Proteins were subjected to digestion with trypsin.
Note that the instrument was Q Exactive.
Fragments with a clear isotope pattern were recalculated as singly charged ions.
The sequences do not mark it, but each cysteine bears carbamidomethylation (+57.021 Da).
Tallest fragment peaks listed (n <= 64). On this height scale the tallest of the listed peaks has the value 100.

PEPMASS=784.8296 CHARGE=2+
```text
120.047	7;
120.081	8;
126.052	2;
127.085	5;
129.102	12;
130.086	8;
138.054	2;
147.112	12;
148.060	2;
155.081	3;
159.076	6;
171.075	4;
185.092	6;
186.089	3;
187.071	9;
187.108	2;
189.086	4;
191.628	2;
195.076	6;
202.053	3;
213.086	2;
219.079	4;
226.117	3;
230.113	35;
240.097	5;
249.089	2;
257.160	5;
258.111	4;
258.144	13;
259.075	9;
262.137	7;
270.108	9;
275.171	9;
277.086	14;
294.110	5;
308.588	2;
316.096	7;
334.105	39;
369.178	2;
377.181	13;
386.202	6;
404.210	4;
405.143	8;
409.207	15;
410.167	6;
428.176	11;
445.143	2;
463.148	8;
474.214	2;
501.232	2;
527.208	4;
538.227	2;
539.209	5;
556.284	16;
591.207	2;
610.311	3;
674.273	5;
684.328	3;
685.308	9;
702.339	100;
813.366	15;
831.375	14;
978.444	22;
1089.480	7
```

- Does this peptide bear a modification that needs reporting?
  Yes, this peptide carries oxidation on M3.

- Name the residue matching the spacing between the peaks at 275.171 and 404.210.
  The spacing comes out at 129.039. That corresponds to glutamate (E), residue mass 129.043.

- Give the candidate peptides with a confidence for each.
  DAM[Oxidation]EQFEPSNEQK
Match probability: 99%
Other candidates: none close

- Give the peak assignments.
  y(6) 702.339
b(3) 334.105
y(8) 978.444
y(7)-H2O 813.366
int. M[Oxidation]E 277.086
y(7) 831.375
y(2)-NH3 258.144
y(1)-H2O 129.102
y(1) 147.112
int. EPSN 428.176
b(3)-CH4SO 270.108
int. M[Oxidation]E-H2O 259.075
y(2) 275.171
y(6)-NH3 685.308
b(2) 187.071
Imm-F 120.081
b(4) 463.148
y(1)-NH3 130.086
int. M[Oxidation]EQ 405.143
y(9)-NH3 1089.480
b(3)-H2O 316.096
y(3)-H2O 386.202
int. PS 185.092
a(2) 159.076
y(2)-H2O 257.160
b(6)-CH4SO 674.273
y(3) 404.210
b(5)-CH4SO 527.208
int. AM[Oxidation] 219.079
y(6)-H2O 684.328
y(4)-NH3 501.232
b(5) 591.207
b(4)-H2O 445.143
int. M[Oxidation]E-CO 249.089

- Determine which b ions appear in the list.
  b2, b3, b4 and b5.

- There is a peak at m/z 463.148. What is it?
  The m/z 463.148 peak is b(4), meaning the first 4 residues (DAME), charge 1+.

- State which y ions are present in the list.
  y1, y2, y3, y6, y7 and y8.

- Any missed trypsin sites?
  The peptide contains none.